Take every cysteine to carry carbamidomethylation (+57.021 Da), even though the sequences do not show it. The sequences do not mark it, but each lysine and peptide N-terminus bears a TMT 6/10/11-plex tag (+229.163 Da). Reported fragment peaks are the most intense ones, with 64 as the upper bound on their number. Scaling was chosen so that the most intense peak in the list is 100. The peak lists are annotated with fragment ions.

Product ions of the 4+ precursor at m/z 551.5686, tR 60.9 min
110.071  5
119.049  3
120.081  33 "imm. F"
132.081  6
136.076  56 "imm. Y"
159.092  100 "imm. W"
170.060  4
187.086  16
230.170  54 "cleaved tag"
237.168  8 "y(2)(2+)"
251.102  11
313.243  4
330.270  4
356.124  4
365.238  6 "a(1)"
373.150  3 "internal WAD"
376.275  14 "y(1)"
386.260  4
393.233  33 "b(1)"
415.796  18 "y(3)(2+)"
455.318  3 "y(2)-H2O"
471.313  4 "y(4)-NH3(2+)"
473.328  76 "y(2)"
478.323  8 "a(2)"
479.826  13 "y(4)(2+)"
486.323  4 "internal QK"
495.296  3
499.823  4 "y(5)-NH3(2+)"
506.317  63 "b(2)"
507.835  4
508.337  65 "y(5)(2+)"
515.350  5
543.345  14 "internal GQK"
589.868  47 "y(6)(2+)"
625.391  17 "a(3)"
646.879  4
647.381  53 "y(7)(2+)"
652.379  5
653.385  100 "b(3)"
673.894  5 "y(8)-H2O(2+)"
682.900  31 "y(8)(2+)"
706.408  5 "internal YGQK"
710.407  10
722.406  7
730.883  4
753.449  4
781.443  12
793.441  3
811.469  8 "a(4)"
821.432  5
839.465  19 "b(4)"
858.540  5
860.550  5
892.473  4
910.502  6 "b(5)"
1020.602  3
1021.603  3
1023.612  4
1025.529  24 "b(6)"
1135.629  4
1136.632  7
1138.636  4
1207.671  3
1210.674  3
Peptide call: YLFWADYGQKPK (0.99)
Modifications: only the fixed ones; Chemical formula: C99[13C]12H162N19[15N]3O24; Theoretical neutral mass: 2202.2446 Da; Mass error: +0.3 ppm; Explained intensity: 84%; Cleavages seen: 11 of 11; Protein match: Low-density lipoprotein receptor-related protein 2 (Lrp2, A2ARV4); Position in protein: 2204-2215; Taxon: Mus musculus; Order not fixed by the main ion series: none

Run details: Biological source: Mus musculus. Recorded for this sample: strain: C57BL/6N; sex: male and female mixed in TMT set. Protease for the digest: trypsin. The fragmentation method was HCD, and the measurements were made on Orbitrap Exploris 240.